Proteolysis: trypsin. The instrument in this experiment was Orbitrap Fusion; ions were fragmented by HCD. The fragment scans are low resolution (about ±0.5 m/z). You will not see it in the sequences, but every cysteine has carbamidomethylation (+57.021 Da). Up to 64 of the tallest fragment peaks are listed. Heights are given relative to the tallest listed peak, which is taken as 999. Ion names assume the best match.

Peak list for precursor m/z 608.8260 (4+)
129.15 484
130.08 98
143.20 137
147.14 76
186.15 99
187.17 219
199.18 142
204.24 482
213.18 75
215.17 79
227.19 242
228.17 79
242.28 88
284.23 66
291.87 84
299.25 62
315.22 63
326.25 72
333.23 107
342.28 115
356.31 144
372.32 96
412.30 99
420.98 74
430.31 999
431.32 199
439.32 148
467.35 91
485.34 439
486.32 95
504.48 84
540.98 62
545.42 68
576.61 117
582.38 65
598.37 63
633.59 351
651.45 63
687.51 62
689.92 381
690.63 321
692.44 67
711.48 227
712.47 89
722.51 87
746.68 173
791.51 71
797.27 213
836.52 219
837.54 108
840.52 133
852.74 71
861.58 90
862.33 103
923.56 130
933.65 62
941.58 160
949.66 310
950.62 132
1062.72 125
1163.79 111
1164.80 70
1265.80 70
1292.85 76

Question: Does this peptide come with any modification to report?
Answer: Yep: methylation on K15.

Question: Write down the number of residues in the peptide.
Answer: A total of 22 residues.

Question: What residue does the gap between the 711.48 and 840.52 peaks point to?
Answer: Spacing 129.04 -> glutamate (E), residue mass 129.04.

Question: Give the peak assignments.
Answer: y1 147.14, y2 204.24, y3 333.23, y4 430.31, y5 545.42, y6 692.44, y7 791.51, y8 933.65, y9²⁺ 540.98, y10²⁺ 576.61, y11 1265.80, y11²⁺ 633.59, y12²⁺ 689.92, y13²⁺ 746.68, y14²⁺ 797.27, y15²⁺ 861.58, b2 242.28, b3 299.25, b5 485.34, b6 582.38, b6²⁺ 291.87, b7 711.48, b7²⁺ 356.31, b8 840.52, b8²⁺ 420.98, b9 941.58, y1-H2O 129.15, y2-NH3 187.17, y3-H2O 315.22, y4-H2O 412.30, y9-H2O 1062.72, y15-H2O²⁺ 852.74, b9-H2O 923.56, b5-H2O or y8²⁺ 467.35, y4 13C 431.32, b5 13C 486.32, b7 13C 712.47

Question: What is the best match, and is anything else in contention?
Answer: LKGADPEETILNAFK(me)VFDPEGK
Confidence: very likely, 90%

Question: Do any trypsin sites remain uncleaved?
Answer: Missed sites: 1, after K2.

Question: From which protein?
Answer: Myosin regulatory light chain 2, ventricular/cardiac muscle isoform (MYL2, P10916), residues 90 to 111.

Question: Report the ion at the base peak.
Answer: The peak at m/z 430.31 is assigned to y4, which represents the last 4 residues (PEGK), charge 1+.

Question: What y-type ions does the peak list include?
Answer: y1, y2, y3, y4, y5, y6, y7, y8, y9, y10, y11, y12, y13, y14 and y15.